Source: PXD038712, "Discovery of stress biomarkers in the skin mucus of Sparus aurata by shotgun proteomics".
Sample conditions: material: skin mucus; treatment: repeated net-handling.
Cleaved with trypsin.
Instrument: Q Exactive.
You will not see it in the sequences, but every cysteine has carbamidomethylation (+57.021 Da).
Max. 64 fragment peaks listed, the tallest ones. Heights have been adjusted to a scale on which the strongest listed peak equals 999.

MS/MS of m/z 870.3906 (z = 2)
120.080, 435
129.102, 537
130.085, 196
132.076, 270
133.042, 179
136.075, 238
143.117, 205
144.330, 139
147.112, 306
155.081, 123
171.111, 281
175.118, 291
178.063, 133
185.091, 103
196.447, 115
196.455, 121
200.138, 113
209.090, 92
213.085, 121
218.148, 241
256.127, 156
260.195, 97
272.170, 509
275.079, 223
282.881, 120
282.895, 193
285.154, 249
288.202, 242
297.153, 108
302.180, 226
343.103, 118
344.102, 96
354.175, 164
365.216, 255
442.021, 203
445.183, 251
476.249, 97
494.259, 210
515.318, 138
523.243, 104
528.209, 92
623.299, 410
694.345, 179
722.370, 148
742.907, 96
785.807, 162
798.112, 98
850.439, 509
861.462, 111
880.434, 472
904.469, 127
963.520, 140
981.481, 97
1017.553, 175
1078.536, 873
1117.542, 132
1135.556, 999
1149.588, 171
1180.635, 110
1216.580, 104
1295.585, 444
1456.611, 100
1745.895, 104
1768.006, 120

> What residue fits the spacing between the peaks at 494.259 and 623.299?
Observed 129.040, residue mass 129.043, matched to glutamate (E).

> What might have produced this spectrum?
* GLNCCGPTGTVEEFAK | very high

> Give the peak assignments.
imm. F at 120.08; y1-H2O at 129.10; y1-NH3 at 130.09; imm. C(cam) at 133.04; a2 at 143.12; y1 at 147.11; int. GP at 155.08; b2 at 171.11; y2-H2O at 200.14; y2 at 218.15; int. GPT at 256.13; int. NC at 275.08; b3 at 285.15; y3 at 365.22; b4 at 445.18; y4-H2O at 476.25; y4 at 494.26; y5 at 623.30; y6 at 722.37; y8 at 880.43; y9 at 981.48; y10 at 1078.54; y11-H2O at 1117.54; y11 at 1135.56; y12 at 1295.59

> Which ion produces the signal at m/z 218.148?
The identity of the m/z 218.148 peak is y2: the last 2 residues (AK), charge 1+.